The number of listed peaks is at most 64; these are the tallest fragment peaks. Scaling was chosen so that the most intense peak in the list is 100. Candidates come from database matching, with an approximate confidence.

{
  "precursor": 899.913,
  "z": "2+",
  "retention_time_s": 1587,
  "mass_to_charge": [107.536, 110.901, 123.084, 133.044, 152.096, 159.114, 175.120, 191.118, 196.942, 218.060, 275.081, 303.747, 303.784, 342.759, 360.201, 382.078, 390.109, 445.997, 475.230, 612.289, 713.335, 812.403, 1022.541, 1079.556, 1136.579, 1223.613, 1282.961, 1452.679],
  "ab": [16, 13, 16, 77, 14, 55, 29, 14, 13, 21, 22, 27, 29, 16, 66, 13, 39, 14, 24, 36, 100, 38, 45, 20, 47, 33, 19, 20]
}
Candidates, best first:
* SVC[Carbamidomethyl]GGDSGGPLVTHDNAR [0.99]
PTMs: carbamidomethylation on C3; Stretches of unproven order: S1-C3, G4-D6, P10-L11, N16-A17
Annotation: 175.120 [y1 +R] | 360.201 [y3 +NA] | 475.230 [y4 +D] | 612.289 [y5 +H] | 713.335 [y6 +T] | 812.403 [y7 +V] | 1022.541 [y9 +PL] | 1079.556 [y10 +G] | 1136.579 [y11 +G] | 1223.613 [y12 +S] | 1452.679 [y15 +GGD] | 159.114 [a2] | 218.060 [internal-C[Carbamidomethyl]G] | 275.081 [internal-C[Carbamidomethyl]GG] | 390.109 [internal-C[Carbamidomethyl]GGD] | 133.044 [Imm-C(cam)]

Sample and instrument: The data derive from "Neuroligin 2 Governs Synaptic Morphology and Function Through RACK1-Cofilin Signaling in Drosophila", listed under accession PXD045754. The origin of the sample is Drosophila melanogaster. Conditions of this sample: extract: affinity pull-down. Proteins were proteolysed with trypsin. MS2 spectra: HCD, acquired on Q Exactive.